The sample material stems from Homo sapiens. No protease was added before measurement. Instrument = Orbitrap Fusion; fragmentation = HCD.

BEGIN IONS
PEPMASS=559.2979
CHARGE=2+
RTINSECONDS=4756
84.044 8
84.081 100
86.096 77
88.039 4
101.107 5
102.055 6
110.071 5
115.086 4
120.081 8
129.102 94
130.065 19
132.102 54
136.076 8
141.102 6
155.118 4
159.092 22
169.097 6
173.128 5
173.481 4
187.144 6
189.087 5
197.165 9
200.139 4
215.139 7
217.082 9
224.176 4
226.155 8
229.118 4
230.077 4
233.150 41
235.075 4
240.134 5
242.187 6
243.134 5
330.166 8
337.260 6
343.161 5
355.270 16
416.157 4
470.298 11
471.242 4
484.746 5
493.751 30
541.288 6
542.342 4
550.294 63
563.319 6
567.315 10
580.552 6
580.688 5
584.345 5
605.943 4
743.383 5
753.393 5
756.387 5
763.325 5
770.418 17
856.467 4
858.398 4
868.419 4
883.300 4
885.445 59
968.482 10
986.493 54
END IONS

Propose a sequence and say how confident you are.
1. KLLDNWDTL (almost certain)

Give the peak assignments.
84.081 Imm-K-NH3 | 86.096 Imm-L/I | 550.294 prec-H2O^2 | 885.445 b7 | 986.493 b8 | 132.102 y1 | 233.150 y2 | 493.751 b8^2 | 159.092 Imm-W | 770.418 b6 | 355.270 b3 | 470.298 b4 | 567.315 b5-NH3 | 968.482 b8-H2O | 217.082 int. DT | 330.166 y3-H2O | 215.139 y2-H2O | 337.260 b3-H2O | 242.187 b2 | 584.345 b5 | 343.161 int. LDN | 753.393 b6-NH3 | 101.107 a1 | 189.087 int. DT-CO | 484.746 b8-H2O^2 | 763.325 y6 | 868.419 b7-NH3 | 224.176 b2-H2O | 230.077 int. DN | 88.039 Imm-D | 416.157 int. DNW | 229.118 int. LD | 858.398 y7-H2O

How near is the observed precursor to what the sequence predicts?
Using the theoretical m/z of 559.2980, one obtains an error of -0.2 ppm.

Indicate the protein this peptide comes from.
Apolipoprotein A-I (APOA1, P15497, Bos taurus), residues 68 to 76.

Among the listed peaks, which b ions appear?
b2, b3, b4, b5, b6, b7 and b8.